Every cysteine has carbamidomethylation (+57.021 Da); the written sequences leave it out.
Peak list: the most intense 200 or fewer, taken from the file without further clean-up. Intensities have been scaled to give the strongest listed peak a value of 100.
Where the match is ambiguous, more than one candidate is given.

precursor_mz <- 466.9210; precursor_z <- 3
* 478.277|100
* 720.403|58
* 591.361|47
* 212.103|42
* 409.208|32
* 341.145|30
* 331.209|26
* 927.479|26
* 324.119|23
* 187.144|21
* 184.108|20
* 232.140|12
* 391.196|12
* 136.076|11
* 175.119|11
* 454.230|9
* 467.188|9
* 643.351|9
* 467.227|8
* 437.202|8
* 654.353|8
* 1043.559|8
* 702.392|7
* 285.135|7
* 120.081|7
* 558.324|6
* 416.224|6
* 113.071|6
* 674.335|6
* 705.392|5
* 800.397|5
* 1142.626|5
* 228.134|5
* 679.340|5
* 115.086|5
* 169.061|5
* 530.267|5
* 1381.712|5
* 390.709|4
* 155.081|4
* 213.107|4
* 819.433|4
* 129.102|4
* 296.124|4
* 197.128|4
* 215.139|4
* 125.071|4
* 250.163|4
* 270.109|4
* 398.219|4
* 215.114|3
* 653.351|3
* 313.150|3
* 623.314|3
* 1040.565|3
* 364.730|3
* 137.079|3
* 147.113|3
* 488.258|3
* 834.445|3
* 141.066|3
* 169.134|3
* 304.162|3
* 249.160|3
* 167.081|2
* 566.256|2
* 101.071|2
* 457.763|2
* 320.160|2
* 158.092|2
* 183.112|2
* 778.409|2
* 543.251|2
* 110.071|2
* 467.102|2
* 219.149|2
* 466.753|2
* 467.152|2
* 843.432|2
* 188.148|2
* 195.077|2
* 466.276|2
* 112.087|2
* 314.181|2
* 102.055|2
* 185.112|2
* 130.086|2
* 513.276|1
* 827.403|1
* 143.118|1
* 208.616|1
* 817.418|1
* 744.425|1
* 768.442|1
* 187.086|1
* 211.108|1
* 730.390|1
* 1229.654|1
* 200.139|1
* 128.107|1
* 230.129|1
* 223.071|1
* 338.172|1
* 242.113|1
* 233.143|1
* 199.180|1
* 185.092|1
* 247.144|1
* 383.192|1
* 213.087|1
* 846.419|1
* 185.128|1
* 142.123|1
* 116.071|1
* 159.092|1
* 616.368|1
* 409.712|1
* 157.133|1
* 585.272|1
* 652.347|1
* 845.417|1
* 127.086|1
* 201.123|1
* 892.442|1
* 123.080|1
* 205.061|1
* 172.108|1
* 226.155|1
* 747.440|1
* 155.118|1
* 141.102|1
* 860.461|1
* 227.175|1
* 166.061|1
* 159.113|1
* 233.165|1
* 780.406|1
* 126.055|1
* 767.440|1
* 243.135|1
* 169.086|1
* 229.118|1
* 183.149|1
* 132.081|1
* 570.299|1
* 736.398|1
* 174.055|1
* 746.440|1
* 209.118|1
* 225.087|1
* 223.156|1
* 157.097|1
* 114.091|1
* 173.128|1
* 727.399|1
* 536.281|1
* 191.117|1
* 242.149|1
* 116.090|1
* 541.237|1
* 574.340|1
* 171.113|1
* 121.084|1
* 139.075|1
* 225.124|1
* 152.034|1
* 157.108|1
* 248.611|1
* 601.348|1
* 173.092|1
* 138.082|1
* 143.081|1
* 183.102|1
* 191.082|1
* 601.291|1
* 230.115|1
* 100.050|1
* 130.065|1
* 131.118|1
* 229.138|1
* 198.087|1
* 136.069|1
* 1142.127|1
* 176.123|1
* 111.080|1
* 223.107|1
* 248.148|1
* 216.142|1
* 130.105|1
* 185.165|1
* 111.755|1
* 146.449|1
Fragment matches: 175.119 = y1, 232.140 = y2, 416.224 = y4, 208.616 = y4^2, 530.267 = y5, 643.351 = y6, 780.406 = y7, 390.709 = y7^2, 927.479 = y8, 1040.565 = y9, 157.108 = y1-H2O, 158.092 = y1-NH3, 215.114 = y2-NH3, 398.219 = y4-H2O, 102.055 = a1, 110.071 = immonium H, 112.087 = immonium R-NH3, 120.081 = immonium F, 121.084 = immonium F M+1, 176.123 = y1 M+1, 209.118 = y4^2 M+1, 233.143 = y2 M+1
Hits:
  EKTIFHLNPSGR: toss-up, 60%
  EKTIFHINPSGR: long shot, 25%

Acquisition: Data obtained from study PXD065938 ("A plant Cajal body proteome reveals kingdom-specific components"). Taxon: Nicotiana benthamiana. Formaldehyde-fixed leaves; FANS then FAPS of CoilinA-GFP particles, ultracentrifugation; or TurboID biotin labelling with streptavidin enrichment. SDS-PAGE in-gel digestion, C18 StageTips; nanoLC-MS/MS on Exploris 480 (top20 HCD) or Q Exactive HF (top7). The sample: material: leaf nuclear fractions and isolated Cajal bodies; extract: fluorescence-activated sorted nuclei and particles, crosslink reversed; method: label-free, Orbitrap Exploris 480, top20 HCD; pooled peak list. Proteins were proteolysed with trypsin. Fragment m/z values are singly charged equivalents where a charge could be assigned, and as recorded otherwise.